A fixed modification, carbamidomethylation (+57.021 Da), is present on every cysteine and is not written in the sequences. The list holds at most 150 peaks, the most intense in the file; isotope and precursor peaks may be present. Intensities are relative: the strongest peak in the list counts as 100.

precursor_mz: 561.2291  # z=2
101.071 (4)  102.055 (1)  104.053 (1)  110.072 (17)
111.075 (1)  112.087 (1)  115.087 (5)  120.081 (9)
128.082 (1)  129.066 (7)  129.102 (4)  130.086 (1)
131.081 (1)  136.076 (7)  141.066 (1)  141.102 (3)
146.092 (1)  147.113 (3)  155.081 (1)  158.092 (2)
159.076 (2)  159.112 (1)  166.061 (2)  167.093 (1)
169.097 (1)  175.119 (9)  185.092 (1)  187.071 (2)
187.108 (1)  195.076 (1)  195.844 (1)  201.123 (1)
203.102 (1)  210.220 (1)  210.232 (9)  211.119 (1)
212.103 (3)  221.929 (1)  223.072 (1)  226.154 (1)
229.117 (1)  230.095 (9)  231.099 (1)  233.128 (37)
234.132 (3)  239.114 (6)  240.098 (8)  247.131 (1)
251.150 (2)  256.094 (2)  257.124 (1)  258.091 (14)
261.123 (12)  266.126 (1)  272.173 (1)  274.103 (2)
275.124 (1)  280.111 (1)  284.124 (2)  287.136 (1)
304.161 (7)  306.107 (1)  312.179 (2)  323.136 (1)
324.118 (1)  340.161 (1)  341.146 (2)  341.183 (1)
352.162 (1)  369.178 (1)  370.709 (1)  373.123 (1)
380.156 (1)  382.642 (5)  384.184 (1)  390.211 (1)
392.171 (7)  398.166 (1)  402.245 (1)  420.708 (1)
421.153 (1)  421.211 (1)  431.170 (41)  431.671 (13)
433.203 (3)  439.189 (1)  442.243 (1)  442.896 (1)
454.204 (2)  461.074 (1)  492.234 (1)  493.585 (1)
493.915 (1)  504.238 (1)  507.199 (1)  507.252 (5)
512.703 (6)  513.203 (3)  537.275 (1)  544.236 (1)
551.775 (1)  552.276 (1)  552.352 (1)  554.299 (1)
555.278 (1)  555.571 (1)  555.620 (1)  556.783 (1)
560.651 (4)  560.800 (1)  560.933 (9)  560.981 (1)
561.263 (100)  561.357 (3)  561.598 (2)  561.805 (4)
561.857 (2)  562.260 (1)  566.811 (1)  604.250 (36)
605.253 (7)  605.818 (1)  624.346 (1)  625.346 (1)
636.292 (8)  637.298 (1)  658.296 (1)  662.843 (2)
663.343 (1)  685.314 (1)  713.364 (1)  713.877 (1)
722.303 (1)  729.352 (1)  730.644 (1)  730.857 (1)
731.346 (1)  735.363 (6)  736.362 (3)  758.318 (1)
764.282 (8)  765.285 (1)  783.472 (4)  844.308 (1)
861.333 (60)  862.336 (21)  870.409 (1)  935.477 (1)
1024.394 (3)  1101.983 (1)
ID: PYPCPDCGR, probability 0.99
Elemental formula: C46H68N14O15S2
Calculated monoisotopic mass: 1120.4430 Da
Bonds covered: 7 of 8
Residues the ladder does not order: C7-G8
Labelled peaks: 112.087 (imm. R-NH3), 136.076 (imm. Y), 158.092 (y1-NH3), 175.119 (y1), 230.095 (internal PC-CO), 231.099 (internal PC-CO iso1), 233.128 (a2), 234.132 (a2 iso1), 258.091 (internal PC), 261.123 (b2), 340.161 (b3-H2O), 382.642 (y6^2+), 392.171 (y3), 421.153 (internal YPC), 431.170 (y7^2+), 431.671 (y7^2+ iso1), 507.199 (y4), 512.703 (y8^2+), 513.203 (y8^2+ iso1), 604.250 (y5), 605.253 (y5 iso1), 764.282 (y6), 765.285 (y6 iso1), 844.308 (y7-NH3), 861.333 (y7), 862.336 (y7 iso1), 1024.394 (y8)

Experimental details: The sample is from Homo sapiens. Conditions of this sample: strain: U2OS; material: cells; method: Q Exactive HF. The protein sample was treated with trypsin for digestion. Fragmentation method: HCD.